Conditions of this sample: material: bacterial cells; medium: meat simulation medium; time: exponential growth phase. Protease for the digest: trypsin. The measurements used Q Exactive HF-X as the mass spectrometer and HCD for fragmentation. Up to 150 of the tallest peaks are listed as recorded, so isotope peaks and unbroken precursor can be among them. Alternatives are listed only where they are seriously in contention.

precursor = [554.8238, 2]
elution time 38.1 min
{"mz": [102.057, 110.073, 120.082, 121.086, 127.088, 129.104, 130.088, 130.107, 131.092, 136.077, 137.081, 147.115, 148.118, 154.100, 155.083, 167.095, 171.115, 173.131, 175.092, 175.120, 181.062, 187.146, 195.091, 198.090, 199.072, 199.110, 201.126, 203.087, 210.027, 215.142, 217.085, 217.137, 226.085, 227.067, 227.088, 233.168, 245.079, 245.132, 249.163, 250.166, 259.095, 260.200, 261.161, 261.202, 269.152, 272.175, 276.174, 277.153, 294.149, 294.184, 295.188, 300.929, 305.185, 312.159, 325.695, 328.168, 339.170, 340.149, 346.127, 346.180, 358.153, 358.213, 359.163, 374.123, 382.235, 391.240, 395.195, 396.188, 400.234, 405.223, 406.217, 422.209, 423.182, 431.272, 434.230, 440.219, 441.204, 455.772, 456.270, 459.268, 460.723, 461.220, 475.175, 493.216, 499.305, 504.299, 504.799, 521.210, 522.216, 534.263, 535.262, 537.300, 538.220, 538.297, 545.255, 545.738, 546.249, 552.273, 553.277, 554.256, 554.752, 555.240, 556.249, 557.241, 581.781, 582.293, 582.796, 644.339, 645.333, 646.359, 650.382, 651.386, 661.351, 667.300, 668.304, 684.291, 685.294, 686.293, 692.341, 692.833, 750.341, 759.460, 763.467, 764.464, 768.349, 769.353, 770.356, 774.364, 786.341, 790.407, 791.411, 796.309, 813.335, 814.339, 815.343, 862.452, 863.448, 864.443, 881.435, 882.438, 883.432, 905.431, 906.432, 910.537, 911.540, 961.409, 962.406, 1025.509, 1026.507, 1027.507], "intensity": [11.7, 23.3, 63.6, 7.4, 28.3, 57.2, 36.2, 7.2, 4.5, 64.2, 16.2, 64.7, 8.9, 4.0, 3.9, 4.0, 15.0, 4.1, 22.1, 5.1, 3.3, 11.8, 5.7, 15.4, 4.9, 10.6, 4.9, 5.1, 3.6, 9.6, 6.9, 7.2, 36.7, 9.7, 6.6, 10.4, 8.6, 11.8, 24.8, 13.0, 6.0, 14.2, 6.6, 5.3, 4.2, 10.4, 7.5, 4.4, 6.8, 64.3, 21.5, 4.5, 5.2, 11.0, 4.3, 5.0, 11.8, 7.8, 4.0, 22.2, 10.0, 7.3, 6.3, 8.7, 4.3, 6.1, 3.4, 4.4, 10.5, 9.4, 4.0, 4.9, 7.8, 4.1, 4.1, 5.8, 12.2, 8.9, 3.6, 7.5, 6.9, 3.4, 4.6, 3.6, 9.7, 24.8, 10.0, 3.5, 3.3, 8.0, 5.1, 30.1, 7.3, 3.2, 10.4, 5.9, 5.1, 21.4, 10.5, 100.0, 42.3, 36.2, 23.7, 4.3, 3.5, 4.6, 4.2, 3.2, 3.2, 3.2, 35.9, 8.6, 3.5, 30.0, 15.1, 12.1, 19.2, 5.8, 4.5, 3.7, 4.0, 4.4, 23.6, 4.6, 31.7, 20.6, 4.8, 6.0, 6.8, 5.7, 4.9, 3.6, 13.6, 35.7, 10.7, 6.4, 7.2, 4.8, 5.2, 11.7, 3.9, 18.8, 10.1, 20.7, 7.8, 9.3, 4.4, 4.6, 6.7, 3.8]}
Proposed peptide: TPFIIHQPR
Conf.: firm
Modifications: none
Molecular formula: C52H81N15O12
Calculated mass: 1107.6189 Da
Mass error: +12.7 ppm
Share of listed intensity explained: 20%
Bond coverage: 8 of 8
Measured neutral mass: 1107.633 Da
Fragment matches:
m/z 120.082: imm(F)
m/z 650.382: y5+
m/z 537.300: y4+
m/z 504.299: y8++
m/z 763.467: y6+
m/z 110.073: imm(H)
m/z 346.180: b3+
m/z 910.537: y7+
m/z 171.115: a2+
m/z 199.110: b2+
m/z 400.234: y3+
m/z 272.175: y2+
m/z 504.799: y8++ M+1
m/z 455.772: y7++
m/z 651.386: y5+ M+1
m/z 911.540: y7+ M+1
m/z 459.268: b4+
m/z 121.086: imm(F) M+1
m/z 175.120: y1+
m/z 328.168: b3-H2O+
m/z 764.464: y6+ M+1
m/z 382.235: y6++
m/z 325.695: y5++
m/z 269.152: y4++
m/z 431.272: a4+
m/z 456.270: y7++ M+1